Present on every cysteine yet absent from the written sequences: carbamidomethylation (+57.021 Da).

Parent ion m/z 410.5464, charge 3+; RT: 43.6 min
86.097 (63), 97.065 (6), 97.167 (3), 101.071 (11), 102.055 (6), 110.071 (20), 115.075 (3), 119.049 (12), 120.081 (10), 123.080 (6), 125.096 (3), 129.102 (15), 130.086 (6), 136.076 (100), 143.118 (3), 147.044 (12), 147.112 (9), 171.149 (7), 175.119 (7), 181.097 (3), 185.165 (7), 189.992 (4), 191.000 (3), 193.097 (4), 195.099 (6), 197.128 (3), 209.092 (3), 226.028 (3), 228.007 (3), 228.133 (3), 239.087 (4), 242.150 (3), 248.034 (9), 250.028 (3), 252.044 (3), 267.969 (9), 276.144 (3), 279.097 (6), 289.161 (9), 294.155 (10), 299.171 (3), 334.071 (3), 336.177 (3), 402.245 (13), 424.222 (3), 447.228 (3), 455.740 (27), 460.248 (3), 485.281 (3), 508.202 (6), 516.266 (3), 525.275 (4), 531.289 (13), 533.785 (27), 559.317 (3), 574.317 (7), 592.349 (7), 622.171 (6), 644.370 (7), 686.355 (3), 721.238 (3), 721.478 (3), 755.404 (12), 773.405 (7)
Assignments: 175.119 -> y(1) +R | 289.161 -> y(2) +N | 402.245 -> y(3) +I | 531.289 -> y(4) +E | 644.370 -> y(5) +L | 773.405 -> y(6) +T[+27.9949] | 455.740 -> y(7)^2 +H | 533.785 -> y(9)^2 +GV | 755.404 -> y(6)-H2O | 447.228 -> y(7)-NH3^2 | 525.275 -> y(9)-NH3^2 | 193.097 -> a(2) | 228.133 -> internal IN | 294.155 -> internal GVH | 86.097 -> imm. L/I | 102.055 -> imm. E | 110.071 -> imm. H | 136.076 -> imm. Y
ID: YGVHT[+27.9949]LEINR - strong
Modifications: formylation on T5 | Chemical formula: C54H84N16O17 | Cleavages seen: 8 of 9 | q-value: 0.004 | Neutral mass: 1228.617 Da

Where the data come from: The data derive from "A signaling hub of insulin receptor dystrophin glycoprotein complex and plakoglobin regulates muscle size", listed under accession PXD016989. The biological source of the sample is Mus musculus. Proteins were subjected to digestion with trypsin. Instrument and fragmentation method: Q Exactive, HCD.